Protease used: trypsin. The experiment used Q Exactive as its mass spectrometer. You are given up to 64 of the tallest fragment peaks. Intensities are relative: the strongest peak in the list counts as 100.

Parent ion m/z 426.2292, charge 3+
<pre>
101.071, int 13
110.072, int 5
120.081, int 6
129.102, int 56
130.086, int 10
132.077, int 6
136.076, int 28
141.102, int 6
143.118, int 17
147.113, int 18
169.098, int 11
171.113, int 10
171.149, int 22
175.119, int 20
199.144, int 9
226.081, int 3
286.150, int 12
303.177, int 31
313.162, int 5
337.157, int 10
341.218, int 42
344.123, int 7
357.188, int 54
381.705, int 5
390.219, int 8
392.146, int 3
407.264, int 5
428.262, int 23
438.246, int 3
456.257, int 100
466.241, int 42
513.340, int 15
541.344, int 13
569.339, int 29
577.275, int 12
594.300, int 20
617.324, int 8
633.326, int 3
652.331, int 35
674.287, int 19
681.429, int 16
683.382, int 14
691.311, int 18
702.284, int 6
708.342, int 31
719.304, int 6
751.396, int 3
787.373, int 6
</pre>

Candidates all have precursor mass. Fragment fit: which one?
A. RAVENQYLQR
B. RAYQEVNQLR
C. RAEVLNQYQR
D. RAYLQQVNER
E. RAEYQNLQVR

C

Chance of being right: 99%
Fragment ions:
101.071  imm Q
136.076  imm Y
175.119  y1
286.150  y2-NH3
303.177  y2
357.188  b3
428.262  a4
438.246  b4-H2O
456.257  b4
466.241  y3
541.344  a5
569.339  b5
577.275  y4-NH3
594.300  y4
683.382  b6
691.311  y5-NH3
708.342  y5